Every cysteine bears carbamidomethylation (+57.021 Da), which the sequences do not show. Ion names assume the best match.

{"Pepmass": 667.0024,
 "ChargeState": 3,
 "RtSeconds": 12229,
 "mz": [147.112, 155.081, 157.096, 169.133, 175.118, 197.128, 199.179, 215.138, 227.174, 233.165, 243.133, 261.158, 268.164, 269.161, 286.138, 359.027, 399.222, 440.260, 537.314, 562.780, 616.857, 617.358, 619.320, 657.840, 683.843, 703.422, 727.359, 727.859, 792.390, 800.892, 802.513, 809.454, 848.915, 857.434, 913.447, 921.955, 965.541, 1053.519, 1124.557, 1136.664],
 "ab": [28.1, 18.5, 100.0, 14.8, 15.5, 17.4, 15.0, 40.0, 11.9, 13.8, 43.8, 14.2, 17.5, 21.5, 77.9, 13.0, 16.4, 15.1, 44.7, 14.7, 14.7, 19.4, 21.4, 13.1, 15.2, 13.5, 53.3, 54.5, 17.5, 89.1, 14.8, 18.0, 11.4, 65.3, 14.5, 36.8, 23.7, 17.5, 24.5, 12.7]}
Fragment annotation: 147.112 (y1); 809.454 (y6); 1053.519 (y8); 1124.557 (y9); 562.780 (y9 2+); 619.320 (y10 2+); 683.843 (y11 2+); 727.359 (y12 2+); 800.892 (y13 2+); 857.434 (y14 2+); 921.955 (y15 2+); 157.096 (b1); 286.138 (b2); 399.222 (b3); 848.915 (y14-NH3 2+); 913.447 (y15-NH3 2+); 215.138 (internal EL-CO); 233.165 (internal LF-CO); 243.133 (internal EL); 261.158 (internal LF); 727.859 (y12 2+ M+1)
Interpretation: [+43.0058]-LELFSELAEDKENYKK, secure
Chemical formula: C89H139N21O31 | Error: -4.6 ppm | From protein: Heat shock protein HSP 90-beta (HSP90AB1, P08238) | Protein positions: 413-428

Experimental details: The material is from Homo sapiens. Sample conditions: material: glioblastoma cell line cells. The fragments were produced by HCD.